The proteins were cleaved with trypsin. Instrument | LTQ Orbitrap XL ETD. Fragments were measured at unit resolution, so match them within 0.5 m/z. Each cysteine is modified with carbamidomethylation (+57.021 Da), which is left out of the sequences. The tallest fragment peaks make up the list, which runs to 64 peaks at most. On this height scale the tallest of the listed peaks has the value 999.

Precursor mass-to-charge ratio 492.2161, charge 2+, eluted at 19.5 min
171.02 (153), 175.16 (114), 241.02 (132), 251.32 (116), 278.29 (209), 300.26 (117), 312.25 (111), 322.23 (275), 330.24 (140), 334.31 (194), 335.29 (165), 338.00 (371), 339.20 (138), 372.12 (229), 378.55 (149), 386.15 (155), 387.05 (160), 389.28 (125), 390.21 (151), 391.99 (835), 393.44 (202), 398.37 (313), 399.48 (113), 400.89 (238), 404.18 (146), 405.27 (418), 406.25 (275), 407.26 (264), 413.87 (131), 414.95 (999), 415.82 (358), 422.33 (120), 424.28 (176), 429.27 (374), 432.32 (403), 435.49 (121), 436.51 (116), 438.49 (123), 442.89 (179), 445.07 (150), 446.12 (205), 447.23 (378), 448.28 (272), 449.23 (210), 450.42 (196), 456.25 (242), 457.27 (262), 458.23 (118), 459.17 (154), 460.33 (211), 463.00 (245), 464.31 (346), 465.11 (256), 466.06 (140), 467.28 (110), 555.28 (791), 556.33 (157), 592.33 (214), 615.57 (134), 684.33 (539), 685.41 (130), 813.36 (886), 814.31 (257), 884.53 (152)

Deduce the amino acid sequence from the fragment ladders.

The precursor sits at m/z 492.2161 with charge 2+, so the neutral mass is 982.418 Da.

y series (read from the C-terminus; start 19.018, water plus a proton):
y1 175.16: +156.14 = R
y(n) 555.28: +380.12 = unidentified residues
y(n) 684.33: +129.05 = E
y(n) 813.36: +129.03 = E
y(n) 884.53: +71.17 = A
Mass difference, last y ion to MH+: 98.89 = V

For the b series, read from the N-terminus and start from a proton (1.007):
b2 171.02: +170.01 = tentatively A + V, or G + L/I, order unknown
b3 300.26: +129.24 = E
b4 429.27: +129.01 = E
b5 592.33: +163.06 = Y
Step from the last b ion to MH+ less water: 373.08 = unidentified residues

Between the cleavages of b 592.33 and y 175.16, by the precursor mass: 216.94 = tentatively C(+57.02) + G, order unknown

Partial sequence: VAEEY[216.94]R.

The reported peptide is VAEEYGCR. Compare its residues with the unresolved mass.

216.94: GC[Carbamidomethyl], 217.052 by calculation
Total: 982.418 Da calculated, 982.418 Da from the precursor.

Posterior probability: 0.99
Assigned peaks: b2+ 171.02, y1+ 175.16, y4++ 278.29, b3+ 300.26, b4+ 429.27, y7++ 442.89, y4+ 555.28, y4+ M+1 556.33, b5+ 592.33, y5+ 684.33, y5+ M+1 685.41, y6+ 813.36, y6+ M+1 814.31, y7+ 884.53